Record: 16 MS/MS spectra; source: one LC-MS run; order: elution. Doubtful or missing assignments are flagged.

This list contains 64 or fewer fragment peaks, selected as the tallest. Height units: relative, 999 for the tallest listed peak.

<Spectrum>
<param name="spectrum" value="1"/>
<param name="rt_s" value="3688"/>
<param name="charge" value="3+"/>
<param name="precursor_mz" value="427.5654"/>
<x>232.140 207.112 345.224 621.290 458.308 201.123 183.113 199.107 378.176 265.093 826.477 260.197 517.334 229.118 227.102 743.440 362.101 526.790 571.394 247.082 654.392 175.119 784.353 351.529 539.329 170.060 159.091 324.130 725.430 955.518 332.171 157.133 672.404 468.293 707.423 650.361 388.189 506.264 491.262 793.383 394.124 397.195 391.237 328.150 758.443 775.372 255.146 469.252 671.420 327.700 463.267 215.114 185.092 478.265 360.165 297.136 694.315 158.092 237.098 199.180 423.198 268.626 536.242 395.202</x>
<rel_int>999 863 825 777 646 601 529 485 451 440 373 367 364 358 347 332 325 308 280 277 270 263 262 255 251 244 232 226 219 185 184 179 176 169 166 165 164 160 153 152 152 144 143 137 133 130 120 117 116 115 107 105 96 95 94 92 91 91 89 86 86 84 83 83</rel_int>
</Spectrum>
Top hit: LDPETAHGLSIK (confident)
PTMs: none
Molecular formula: C56H93N15O19
Error: -2.2 ppm
Measured neutral mass: 1279.674 Da
What each peak is:
201.12,a2
826.48,y8
260.20,y2
517.33,y5
229.12,b2
526.79,y10^2+
654.39,y6
351.53,y10^3+
725.43,y7
955.52,y9
707.42,y7-H2O
328.15,int. PET
327.70,y6^2+
478.27,y9^2+
536.24,int. PETAH
395.20,int. HGLS
Likely co-fragmented peptide: AYDDMLK (2+, m/z 428.20): y3 391.24, y4 506.26, y5 621.29, y6 784.35

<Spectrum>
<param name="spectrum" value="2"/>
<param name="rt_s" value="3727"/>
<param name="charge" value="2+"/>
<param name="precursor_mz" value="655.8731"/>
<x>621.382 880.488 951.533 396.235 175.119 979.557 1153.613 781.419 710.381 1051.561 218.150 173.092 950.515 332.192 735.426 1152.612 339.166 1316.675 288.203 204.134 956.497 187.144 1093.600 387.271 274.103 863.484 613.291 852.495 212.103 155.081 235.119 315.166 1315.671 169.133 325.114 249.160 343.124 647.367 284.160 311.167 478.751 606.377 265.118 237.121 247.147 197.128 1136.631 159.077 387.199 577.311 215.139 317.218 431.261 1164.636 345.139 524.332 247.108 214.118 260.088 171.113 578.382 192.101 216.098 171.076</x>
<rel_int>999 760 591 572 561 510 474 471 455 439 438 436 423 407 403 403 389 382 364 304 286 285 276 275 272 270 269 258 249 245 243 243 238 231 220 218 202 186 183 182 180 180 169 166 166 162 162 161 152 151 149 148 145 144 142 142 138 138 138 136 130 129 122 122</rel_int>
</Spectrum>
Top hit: RPVLEDAVVNAK (confident)
PTMs: none
Molecular formula: C57H99N17O18
Error: -2.9 ppm
Measured neutral mass: 1309.732 Da
What each peak is:
880.49,b8
979.56,b9
781.42,b7
710.38,b6
218.15,y2
332.19,y3
1093.60,b10
852.50,a8
315.17,y3-NH3
647.37,precursor-NH3^2+
1136.63,y11-H2O
431.26,y4
1164.64,b11
Likely co-fragmented peptide: ATGDSTLYTTSQNPHVIR (3+, m/z 654.33): b2 173.09, y1 175.12, y2 288.20, b4 345.14, y3 387.27, y4 524.33, y5 621.38, y6 735.43, y7 863.48, y8 950.52, y9 1051.56, y10 1152.61, y11 1315.67

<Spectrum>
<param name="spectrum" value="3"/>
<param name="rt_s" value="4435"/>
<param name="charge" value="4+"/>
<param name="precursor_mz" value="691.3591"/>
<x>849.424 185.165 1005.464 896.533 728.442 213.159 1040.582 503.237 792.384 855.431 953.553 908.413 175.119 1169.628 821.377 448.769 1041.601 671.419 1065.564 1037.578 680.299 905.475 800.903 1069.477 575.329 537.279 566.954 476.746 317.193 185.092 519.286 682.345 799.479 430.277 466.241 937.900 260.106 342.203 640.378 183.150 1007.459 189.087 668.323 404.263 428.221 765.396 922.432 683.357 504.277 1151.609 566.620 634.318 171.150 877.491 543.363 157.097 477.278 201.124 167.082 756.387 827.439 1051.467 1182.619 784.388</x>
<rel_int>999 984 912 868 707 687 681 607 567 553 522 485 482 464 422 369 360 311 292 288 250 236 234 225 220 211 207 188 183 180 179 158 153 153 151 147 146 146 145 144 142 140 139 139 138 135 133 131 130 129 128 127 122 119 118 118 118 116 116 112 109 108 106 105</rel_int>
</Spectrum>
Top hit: TSVDRPGAAPLPPNEQNLLGTDDTKR (probable)
PTMs: none
Molecular formula: C116H192N36O42
Error: +2.8 ppm
Measured neutral mass: 2761.407 Da
What each peak is:
849.42,y15^2+
792.38,y7
855.43,b9
175.12,y1
1065.56,b11
1037.58,a11
680.30,int. PPNEQN
905.48,y8
800.90,y14^2+
566.95,y15^3+ isotope
476.75,b10^2+
519.29,y4
189.09,b2
404.26,y3
428.22,b9^2+
566.62,y15^3+
634.32,y5
827.44,a9
784.39,b8
Likely co-fragmented peptide: LVESGPAGGAILAAR (2+, m/z 691.40): b2 213.16, y3 317.19, b3 342.20, y4 430.28, y5 543.36, y7 671.42, y8 728.44, y9 799.48, y10 896.53, y11 953.55, y12 1040.58, y13 1169.63

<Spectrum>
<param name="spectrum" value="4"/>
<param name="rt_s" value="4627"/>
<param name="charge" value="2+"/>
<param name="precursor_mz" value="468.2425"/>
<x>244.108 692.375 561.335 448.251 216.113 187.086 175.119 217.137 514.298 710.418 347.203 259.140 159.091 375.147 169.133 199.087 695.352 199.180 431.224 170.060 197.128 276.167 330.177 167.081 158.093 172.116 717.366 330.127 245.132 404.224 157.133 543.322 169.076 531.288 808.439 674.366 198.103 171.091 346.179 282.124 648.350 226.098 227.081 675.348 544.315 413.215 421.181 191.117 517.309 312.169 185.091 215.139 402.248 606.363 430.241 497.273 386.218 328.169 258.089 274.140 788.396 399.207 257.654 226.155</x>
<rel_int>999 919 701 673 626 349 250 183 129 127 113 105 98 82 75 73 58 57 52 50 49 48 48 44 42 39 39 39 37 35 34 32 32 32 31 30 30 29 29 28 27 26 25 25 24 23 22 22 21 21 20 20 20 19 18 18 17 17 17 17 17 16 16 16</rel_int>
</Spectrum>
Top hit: GWMITATR (confident)
PTMs: none
Molecular formula: C41H66N12O11S
Error: +1.0 ppm
Measured neutral mass: 934.470 Da
What each peak is:
244.11,b2
692.38,y6
561.34,y5
448.25,y4
216.11,a2
175.12,y1
217.14,int. MI-CO
347.20,y3
259.14,y2-NH3
159.09,W immonium
375.15,b3
431.22,y4-NH3
197.13,int. IT-H2O
276.17,y2
330.18,y3-NH3
158.09,y1-NH3
245.13,int. MI
543.32,y5-H2O
674.37,y6-H2O
346.18,int. MIT
226.10,b2-H2O
675.35,y6-NH3
215.14,int. IT
430.24,y4-H2O
328.17,int. MIT-H2O
274.14,int. TAT

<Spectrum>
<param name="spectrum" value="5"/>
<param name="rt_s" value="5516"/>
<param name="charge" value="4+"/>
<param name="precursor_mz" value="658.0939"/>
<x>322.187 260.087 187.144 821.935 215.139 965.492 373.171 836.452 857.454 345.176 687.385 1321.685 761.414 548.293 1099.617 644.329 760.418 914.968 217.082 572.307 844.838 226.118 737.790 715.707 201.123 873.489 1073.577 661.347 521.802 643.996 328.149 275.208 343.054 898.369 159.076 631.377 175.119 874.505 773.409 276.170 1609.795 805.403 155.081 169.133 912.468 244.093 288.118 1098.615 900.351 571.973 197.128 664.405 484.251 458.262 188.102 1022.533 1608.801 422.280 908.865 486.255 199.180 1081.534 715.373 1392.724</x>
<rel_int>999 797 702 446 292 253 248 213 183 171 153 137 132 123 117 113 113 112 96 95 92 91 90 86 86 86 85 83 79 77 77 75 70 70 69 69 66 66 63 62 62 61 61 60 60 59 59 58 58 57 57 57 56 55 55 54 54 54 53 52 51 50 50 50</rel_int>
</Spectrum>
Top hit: SGDLITITDAPGDKTNIRPAGVDFR (probable)
PTMs: none
Molecular formula: C113H185N33O39
Error: -1.6 ppm
Measured neutral mass: 2628.346 Da
What each peak is:
322.19,y2
260.09,b3
187.14,int. IT-CO
821.94,y15^2+
215.14,int. IT
965.49,y18^2+
373.17,b4
857.45,y16^2+
345.18,a4
687.39,y12^2+
548.29,y15^3+
644.33,y18^3+ isotope
914.97,y17^2+
217.08,int. TD
572.31,y16^3+ isotope
226.12,int. APG
715.71,y20^3+ isotope
644.00,y18^3+
175.12,y1
773.41,y14^2+
155.08,int. PG
288.12,int. TDA
571.97,y16^3+
197.13,int. IT-H2O
458.26,a5
486.26,b5
715.37,y20^3+

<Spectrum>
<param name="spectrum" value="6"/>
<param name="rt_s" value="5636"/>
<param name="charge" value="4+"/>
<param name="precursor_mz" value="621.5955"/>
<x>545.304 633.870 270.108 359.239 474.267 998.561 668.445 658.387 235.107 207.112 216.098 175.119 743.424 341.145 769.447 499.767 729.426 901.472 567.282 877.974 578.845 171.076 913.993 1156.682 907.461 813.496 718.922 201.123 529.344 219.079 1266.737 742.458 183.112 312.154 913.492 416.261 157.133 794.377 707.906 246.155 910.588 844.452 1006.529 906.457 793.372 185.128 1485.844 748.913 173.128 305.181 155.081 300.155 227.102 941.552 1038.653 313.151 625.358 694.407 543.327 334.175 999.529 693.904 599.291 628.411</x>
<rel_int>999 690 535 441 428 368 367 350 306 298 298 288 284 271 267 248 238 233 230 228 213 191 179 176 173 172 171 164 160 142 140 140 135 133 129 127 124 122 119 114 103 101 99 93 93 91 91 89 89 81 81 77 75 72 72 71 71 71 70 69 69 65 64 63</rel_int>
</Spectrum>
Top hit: LSEPELKRPAPPVAPGDALADLAR (confident)
PTMs: none
Molecular formula: C110H183N31O34
Error: -0.6 ppm
Measured neutral mass: 2482.353 Da
What each peak is:
545.30,y5
270.11,int. PGD
359.24,y3
474.27,y4
658.39,y6
175.12,y1
743.42,b14^2+
341.15,int. APGD
499.77,y10^2+
729.43,y7
901.47,y9
877.97,b17^2+
913.99,b18^2+ isotope
201.12,b2
183.11,b2-H2O
312.15,b3-H2O
913.49,b18^2+
707.91,b13^2+
246.16,y2
844.45,y8
1485.84,b14
173.13,a2
300.16,int. DAL

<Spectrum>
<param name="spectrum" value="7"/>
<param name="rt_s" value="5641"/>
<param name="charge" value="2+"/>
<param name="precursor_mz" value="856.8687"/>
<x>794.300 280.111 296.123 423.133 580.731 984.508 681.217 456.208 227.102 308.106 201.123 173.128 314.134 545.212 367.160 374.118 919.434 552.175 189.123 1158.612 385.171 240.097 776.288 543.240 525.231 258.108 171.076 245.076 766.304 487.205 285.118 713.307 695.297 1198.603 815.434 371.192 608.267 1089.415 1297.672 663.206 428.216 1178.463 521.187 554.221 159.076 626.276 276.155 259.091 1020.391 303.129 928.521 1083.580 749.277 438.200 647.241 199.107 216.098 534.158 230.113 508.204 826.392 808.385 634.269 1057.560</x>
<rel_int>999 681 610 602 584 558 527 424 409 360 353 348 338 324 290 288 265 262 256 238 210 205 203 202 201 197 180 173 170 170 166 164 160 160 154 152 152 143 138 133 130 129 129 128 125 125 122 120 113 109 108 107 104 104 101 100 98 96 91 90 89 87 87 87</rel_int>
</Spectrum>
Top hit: C[Carbamidomethyl]FDEELPESAASTSLG (confident)
PTMs: carbamidomethylation on C1
Molecular formula: C71H109N17O30S
Error: -1.1 ppm
Measured neutral mass: 1711.723 Da
What each peak is:
794.30,b6
280.11,a2
296.12,int. PES-H2O
423.13,b3
681.22,b5
456.21,int. PESAA
308.11,b2
314.13,int. PES
374.12,int. DEE
919.43,y10
552.18,b4
189.12,y2
385.17,int. PESA
776.29,b6-H2O
543.24,int. PESAAS
766.30,a6
487.21,int. DEEL
1089.42,b9-H2O
663.21,b5-H2O
1178.46,b10
521.19,int. FDEE
276.16,y3
1020.39,b8
230.11,int. SAA
Likely co-fragmented peptide: TNSIVDVPQGDELLGR (2+, m/z 856.94): b2 216.10, b3 303.13, y9 984.51, y10 1083.58, y11 1198.60, y12 1297.67

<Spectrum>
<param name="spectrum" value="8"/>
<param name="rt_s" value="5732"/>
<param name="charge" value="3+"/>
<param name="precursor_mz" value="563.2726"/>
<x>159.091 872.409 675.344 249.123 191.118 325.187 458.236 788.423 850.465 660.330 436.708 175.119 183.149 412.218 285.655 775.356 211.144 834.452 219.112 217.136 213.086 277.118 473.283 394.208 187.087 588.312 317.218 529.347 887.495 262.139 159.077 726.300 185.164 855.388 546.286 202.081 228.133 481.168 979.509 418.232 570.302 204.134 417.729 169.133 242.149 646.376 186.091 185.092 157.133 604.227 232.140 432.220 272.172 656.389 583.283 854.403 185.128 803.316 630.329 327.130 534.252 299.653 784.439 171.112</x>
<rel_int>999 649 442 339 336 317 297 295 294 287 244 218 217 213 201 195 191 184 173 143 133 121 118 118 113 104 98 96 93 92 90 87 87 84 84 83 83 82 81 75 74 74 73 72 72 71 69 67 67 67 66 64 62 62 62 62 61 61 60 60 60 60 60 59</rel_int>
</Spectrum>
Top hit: FAPLNSWPDNGNLDK (confident)
PTMs: none
Molecular formula: C76H110N20O24
Error: -2.5 ppm
Measured neutral mass: 1686.796 Da
What each peak is:
159.09,W immonium
872.41,y8
191.12,a2
325.19,int. PLN
660.33,y6
436.71,y8^2+
412.22,int. PLNS
775.36,y7
219.11,b2
262.14,y2
855.39,y8-NH3
546.29,y5
854.40,y8-H2O
630.33,b6
327.13,int. PDN
Likely co-fragmented peptide: MLDDEAQVLSDQIGR (3+, m/z 563.94): y1 175.12, y2 232.14, y4 473.28, y5 588.31, b5 604.23, y6 675.34, y7 788.42, y8 887.50

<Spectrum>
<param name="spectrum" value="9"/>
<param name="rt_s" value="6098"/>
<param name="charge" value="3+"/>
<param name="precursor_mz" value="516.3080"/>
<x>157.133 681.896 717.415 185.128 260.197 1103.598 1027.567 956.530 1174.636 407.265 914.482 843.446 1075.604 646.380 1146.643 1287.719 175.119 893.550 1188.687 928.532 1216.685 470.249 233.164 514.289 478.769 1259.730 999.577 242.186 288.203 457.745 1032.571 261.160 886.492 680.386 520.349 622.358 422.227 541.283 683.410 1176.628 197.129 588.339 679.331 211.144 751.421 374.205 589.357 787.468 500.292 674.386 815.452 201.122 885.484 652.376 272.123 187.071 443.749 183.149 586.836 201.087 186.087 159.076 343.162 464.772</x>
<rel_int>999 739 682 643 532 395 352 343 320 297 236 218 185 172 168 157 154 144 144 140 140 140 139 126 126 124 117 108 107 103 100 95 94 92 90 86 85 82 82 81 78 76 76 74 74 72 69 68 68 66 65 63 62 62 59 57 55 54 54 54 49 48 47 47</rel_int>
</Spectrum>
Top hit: LAANQRPLYLFLK (confident)
PTMs: none
Molecular formula: C74H119N19O17
Error: -0.6 ppm
Measured neutral mass: 1545.902 Da
What each peak is:
157.13,a2
681.90,y11^2+
717.42,y12^2+
185.13,b2
260.20,y2
1027.57,b9
407.27,y3
646.38,y10^2+
1287.72,b11
893.55,y7
470.25,int. ANQR
233.16,int. LF-CO
514.29,b9^2+
1259.73,a11
999.58,a9
242.19,y2-H2O
261.16,int. LF
520.35,y4
683.41,y5
211.14,int. PL
751.42,b7
374.21,int. PLY
589.36,y9^2+
183.15,int. PL-CO
186.09,int. AN

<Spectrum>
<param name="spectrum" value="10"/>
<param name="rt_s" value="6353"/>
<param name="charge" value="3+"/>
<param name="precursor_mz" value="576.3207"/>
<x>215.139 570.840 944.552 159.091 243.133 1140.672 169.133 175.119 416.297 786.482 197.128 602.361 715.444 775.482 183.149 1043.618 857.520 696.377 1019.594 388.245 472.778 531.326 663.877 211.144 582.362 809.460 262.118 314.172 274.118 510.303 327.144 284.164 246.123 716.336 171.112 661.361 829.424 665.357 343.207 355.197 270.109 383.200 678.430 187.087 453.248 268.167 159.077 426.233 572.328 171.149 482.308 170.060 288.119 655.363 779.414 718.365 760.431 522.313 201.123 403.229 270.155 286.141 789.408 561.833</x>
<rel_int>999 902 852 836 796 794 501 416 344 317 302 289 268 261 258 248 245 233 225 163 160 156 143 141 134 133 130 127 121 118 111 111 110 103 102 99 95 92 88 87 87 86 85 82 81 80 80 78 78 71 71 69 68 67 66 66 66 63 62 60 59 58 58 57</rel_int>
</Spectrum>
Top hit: LEASWPVSAALADKLR (confident)
PTMs: none
Molecular formula: C78H127N21O23
Error: -0.6 ppm
Measured neutral mass: 1725.940 Da
What each peak is:
215.14,a2
570.84,y11^2+
944.55,y9
159.09,W immonium
243.13,b2
1140.67,y11
169.13,int. PV-CO
175.12,y1
416.30,y3
786.48,y7
197.13,int. PV
602.36,y5
715.44,y6
1043.62,y10
857.52,y8
472.78,y9^2+
531.33,y4
663.88,y12^2+
314.17,b3
274.12,int. SW
246.12,int. SW-CO
355.20,int. PVSA
270.11,int. EAS-H2O
159.08,int. AS
426.23,int. PVSAA
288.12,int. EAS
655.36,y12-NH3^2+
522.31,y10^2+
561.83,y11-H2O^2+
Likely co-fragmented peptide: MGGGDKGLLPLGGQPLLGHVIDR (4+, m/z 575.82): y3 403.23, y6 696.38, b8 716.34, y7 809.46, b9 829.42, y9 1019.59

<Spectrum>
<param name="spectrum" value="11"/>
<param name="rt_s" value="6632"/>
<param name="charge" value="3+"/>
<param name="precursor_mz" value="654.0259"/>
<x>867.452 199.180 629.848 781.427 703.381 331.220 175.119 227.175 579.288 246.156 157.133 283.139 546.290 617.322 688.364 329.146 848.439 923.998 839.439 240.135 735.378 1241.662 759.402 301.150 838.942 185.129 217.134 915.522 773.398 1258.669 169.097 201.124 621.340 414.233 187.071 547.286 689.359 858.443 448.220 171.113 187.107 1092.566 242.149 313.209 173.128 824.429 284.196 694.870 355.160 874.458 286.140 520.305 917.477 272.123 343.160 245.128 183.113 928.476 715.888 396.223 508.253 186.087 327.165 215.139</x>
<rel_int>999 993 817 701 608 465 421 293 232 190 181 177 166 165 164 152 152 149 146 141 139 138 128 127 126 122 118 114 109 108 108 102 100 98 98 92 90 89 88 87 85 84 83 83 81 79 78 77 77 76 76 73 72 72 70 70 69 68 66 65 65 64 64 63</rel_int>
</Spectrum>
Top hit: LLGDGVFPAASPLYLDRR (probable)
PTMs: none
Molecular formula: C90H142N24O25
Error: -1.0 ppm
Measured neutral mass: 1959.056 Da
What each peak is:
867.45,y16^2+
199.18,a2
629.85,y11^2+
781.43,y14^2+
703.38,y12^2+
331.22,y2
175.12,y1
227.18,b2
329.15,int. GDGV
924.00,y17^2+
839.44,y15^2+ isotope
240.14,int. PAA
1241.66,y11-NH3
838.94,y15^2+
217.13,int. FP-CO
169.10,int. PA
621.34,y11-NH3^2+
858.44,y16-H2O^2+
171.11,int. LG
313.21,y2-H2O
284.20,b3
694.87,y12-NH3^2+
286.14,int. LGD
272.12,int. DGV
343.16,int. LGDG
245.13,int. FP
327.17,int. PAAS
Likely co-fragmented peptide: ALGDVTVLAAGASAAAAGEAAAK (3+, m/z 652.68): b2 185.13, b3 242.15, y6 546.29, y7 617.32, y8 688.36, y9 759.40

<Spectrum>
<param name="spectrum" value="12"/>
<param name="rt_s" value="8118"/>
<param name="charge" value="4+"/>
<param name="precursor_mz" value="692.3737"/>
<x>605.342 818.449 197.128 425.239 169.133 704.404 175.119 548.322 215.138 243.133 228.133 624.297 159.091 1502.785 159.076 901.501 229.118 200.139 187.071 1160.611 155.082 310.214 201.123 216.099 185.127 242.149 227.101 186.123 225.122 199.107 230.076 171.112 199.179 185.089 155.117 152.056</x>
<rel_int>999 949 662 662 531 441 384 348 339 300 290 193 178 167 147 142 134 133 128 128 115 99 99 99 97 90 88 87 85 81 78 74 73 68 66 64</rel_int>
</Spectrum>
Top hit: ELIDNGVTNIPVLDIDNINVGPYIR (probable)
PTMs: none
Molecular formula: C123H200N32O40
Error: +2.1 ppm
Measured neutral mass: 2765.466 Da
What each peak is:
605.34,y5
818.45,y7
197.13,int. PV
425.24,int. PVLD
169.13,int. PV-CO
704.40,y6
175.12,y1
548.32,y4
215.14,a2
243.13,b2
228.13,int. NI
624.30,b6-H2O
229.12,int. ID
200.14,int. NI-CO
1160.61,y10
155.08,int. GP
310.21,int. IPV
201.12,int. VT
216.10,int. TN
225.12,b2-H2O
230.08,int. DN

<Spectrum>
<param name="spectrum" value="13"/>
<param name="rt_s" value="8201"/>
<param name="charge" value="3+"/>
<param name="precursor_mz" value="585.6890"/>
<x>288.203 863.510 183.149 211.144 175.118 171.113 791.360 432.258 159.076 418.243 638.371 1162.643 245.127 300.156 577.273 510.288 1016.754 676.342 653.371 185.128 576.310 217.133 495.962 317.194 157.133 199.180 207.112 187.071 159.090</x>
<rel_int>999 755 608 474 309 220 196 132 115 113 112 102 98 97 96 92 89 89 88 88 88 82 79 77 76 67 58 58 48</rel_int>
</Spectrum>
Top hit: LGVPLLGEIPLHLDIR (probable)
PTMs: none
Molecular formula: C82H139N21O21
Error: -0.2 ppm
Measured neutral mass: 1754.045 Da
What each peak is:
288.20,y2
863.51,y7
183.15,int. PL-CO
211.14,int. PL
175.12,y1
171.11,b2
432.26,y7^2+
159.08,int. GE-CO
638.37,y11^2+
1162.64,y10
300.16,int. LGE
510.29,int. PLLGE
653.37,y5
576.31,int. PLHLD
495.96,y13^3+
187.07,int. GE

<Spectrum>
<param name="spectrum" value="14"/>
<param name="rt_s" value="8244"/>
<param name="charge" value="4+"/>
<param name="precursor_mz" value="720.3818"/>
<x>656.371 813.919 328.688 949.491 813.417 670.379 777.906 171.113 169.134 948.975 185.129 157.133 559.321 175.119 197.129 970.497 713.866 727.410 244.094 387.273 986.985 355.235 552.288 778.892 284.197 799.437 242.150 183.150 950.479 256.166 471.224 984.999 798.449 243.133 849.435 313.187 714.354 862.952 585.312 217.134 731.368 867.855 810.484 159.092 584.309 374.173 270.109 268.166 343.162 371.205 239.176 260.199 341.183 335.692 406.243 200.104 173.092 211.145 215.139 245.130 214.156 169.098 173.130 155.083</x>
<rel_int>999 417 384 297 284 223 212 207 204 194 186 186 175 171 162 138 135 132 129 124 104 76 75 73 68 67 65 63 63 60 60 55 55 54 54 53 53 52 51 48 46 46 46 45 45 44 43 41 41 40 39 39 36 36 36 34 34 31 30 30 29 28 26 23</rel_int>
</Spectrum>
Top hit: IAPPFELFEPARLEQAVGDAAPGDVLR (probable)
PTMs: none
Molecular formula: C131H204N34O39
Error: -1.5 ppm
Measured neutral mass: 2877.498 Da
What each peak is:
656.37,y6
328.69,y6^2+
185.13,b2
157.13,a2
559.32,y5
175.12,y1
970.50,y10
727.41,y7
244.09,int. GDA
387.27,y3
471.22,int. PPFE
798.45,y8
584.31,int. PPFEL
374.17,int. PFE
270.11,int. PGD
343.16,int. AVGD

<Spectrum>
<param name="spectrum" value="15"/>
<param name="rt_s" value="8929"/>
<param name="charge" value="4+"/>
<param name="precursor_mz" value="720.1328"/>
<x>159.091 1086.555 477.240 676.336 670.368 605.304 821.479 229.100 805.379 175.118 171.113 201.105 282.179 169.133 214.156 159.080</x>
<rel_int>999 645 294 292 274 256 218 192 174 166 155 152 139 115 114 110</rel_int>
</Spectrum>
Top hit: TPPALIEVLTAWPMVTAPLAEAQSGASR (probable)
PTMs: none
Molecular formula: C129H209N33O39S
Error: -3.0 ppm
Measured neutral mass: 2876.502 Da
What each peak is:
159.09,W immonium
1086.56,y11
477.24,y5
676.34,y7
605.30,y6
821.48,b8
229.10,int. PM
805.38,y8
175.12,y1
171.11,a2
201.11,int. PM-CO
282.18,int. PAL

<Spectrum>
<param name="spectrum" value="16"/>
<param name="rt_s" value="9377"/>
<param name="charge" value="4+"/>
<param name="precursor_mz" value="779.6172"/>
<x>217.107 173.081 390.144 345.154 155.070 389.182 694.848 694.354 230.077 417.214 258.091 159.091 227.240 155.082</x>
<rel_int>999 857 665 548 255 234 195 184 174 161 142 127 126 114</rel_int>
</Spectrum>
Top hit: DNLSVVVDAGWITQETLC[Carbamidomethyl]QGVTNGPAPC[Carbamidomethyl]N (possible)
Measured neutral mass: 3114.440 Da
What each peak is:
390.14,y3
230.08,b2
159.09,W immonium

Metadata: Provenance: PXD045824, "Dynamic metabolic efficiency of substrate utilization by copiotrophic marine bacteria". Species listed for the study: Alteromonas macleodii and Ruegeria pomeroyi DSS-3. Experimental condition: strain: DSS-3; material: cells; medium: acetate. The peptides come from proteins digested with trypsin. For these measurements the instrument was Orbitrap Fusion.